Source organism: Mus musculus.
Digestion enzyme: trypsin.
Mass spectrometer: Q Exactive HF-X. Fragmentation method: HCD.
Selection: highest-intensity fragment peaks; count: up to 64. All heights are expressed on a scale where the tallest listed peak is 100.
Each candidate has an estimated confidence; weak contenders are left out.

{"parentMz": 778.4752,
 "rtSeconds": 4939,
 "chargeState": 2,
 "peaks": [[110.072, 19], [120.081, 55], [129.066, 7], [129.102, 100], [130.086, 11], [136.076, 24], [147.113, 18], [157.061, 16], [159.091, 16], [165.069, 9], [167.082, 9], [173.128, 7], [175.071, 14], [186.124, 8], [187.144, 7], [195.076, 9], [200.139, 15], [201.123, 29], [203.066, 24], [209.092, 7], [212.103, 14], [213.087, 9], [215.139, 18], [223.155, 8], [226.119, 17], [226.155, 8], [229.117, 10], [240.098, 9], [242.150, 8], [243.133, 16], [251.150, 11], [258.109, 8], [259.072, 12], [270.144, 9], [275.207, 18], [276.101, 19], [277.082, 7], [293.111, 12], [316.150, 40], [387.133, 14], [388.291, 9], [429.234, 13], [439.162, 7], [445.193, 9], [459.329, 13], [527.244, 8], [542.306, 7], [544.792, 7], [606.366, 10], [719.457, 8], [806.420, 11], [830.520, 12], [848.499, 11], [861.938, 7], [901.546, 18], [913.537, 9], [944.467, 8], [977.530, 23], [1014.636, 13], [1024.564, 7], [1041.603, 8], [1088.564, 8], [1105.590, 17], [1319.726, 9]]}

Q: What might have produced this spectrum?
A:
* SLDLLLAAAAATGKLK, 98%

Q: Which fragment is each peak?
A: {"y1-H2O": 129.102, "b3": 316.150, "b2": 201.123, "y1": 147.113, "y10": 901.546, "b4": 429.234, "y11": 1014.636, "y1-NH3": 130.086, "y3": 388.291, "a2": 173.128}
Likely co-fragmented peptide: SDLEM[+15.9949]QYETLQEELM[+15.9949]ALKK (3+), giving b2 203.066, y2 275.207, b4 445.193, y4 459.329, y5 606.366, y8 977.530, y9 1105.590, y11 1319.726